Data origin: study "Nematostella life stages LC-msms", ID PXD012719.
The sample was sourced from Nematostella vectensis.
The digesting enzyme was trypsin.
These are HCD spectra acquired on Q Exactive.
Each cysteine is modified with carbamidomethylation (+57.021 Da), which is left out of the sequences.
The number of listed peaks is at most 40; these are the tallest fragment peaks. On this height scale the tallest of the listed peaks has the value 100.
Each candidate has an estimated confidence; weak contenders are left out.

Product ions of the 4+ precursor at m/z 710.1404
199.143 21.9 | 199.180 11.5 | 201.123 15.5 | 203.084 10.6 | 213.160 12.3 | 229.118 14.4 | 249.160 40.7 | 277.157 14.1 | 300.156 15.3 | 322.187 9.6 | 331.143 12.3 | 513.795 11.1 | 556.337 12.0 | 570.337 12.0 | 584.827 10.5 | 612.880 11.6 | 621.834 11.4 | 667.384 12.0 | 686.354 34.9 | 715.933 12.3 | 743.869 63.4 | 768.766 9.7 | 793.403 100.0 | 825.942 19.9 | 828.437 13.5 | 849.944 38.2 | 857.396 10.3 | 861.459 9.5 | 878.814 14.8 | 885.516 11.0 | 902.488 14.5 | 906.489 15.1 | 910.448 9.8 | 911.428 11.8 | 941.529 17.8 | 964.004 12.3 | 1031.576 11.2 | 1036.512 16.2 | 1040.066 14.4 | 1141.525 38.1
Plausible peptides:
- VVIKKEDVDLIVDEMEIQRPLAER, highly likely
Modified residues: none
Molecular formula: C124H213N33O40S
Calculated mass: 2836.5368 Da
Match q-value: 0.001
Observed mass: 2836.532 Da
Order taken from the database: I3-V8, M15-R24
Peak annotations: 199.143: b2, 201.123: internal DL-CO, 213.160: internal VI, 229.118: internal DL, 513.795: b9^2, 570.337: b10^2, 621.834: y10^2, 686.354: y11^2, 743.869: y12^2, 793.403: y13^2, 849.944: y14^2, 906.489: y15^2, 964.004: y16^2